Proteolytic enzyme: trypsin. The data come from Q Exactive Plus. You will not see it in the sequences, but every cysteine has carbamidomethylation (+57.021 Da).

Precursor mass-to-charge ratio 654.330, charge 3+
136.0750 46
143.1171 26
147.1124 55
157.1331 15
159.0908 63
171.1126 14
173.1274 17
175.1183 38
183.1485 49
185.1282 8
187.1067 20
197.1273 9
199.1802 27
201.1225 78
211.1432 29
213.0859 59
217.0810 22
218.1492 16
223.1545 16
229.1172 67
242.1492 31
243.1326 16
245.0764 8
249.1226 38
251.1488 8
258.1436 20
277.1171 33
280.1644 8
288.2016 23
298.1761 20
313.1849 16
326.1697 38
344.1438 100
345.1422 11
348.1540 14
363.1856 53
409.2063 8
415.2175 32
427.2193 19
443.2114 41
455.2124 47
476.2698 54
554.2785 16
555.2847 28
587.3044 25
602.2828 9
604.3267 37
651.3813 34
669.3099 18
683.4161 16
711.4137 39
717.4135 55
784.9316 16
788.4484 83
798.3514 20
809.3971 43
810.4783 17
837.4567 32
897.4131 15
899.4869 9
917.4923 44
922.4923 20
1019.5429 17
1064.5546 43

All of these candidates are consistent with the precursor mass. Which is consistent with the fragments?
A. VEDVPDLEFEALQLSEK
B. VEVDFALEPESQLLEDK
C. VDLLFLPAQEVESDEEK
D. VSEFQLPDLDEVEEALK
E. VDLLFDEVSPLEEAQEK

The answer is A, VEDVPDLEFEALQLSEK.

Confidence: 0.99
Ion assignments: {"147.1124": "y1", "201.1225": "a2", "229.1172": "b2", "258.1436": "y2-H2O", "313.1849": "int ALQ", "326.1697": "int PDL", "344.1438": "b3", "348.1540": "int FEA", "363.1856": "y3", "415.2175": "a4", "443.2114": "b4", "455.2124": "int PDLE", "476.2698": "y4", "587.3044": "y5-NH3", "602.2828": "int PDLEF", "604.3267": "y5", "717.4135": "y6", "788.4484": "y7", "897.4131": "b8", "899.4869": "y8-H2O", "917.4923": "y8", "1064.5546": "y9"}